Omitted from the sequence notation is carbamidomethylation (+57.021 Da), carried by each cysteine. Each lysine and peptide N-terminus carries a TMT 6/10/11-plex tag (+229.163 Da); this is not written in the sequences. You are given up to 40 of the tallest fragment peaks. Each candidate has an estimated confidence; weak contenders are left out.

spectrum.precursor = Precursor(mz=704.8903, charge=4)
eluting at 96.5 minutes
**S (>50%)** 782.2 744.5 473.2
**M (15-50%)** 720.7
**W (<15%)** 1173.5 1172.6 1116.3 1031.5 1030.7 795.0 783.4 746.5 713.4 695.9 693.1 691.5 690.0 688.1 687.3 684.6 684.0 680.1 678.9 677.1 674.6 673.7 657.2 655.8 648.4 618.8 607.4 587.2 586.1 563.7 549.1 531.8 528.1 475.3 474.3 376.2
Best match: GVSFGSGQLPPYDHLFEVALPK, probability 90%
Modified residues: only the fixed ones | Formula: C127[13C]8H204N28[15N]2O35 | Theoretical neutral mass: 2815.5314 Da | Precursor error: +0.2 ppm | Matched intensity: 38% | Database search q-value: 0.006 | Protein match: Hamartin (Tsc1, Q9EP53) | Position in protein: 590-611 | Order not shown by the fragments: G1-S3, F4-A19, L20-P21
Peak assignments:
  376.2 y1
  473.2 y2 or b3
  782.2 y19+++
  1116.3 b19++

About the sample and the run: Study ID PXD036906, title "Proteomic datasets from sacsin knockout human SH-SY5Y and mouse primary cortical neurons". Material from Mus musculus was analysed. The protein sample was treated with trypsin for digestion. Peptides were fragmented with CID. Fragment m/z values are accurate only to about 0.5.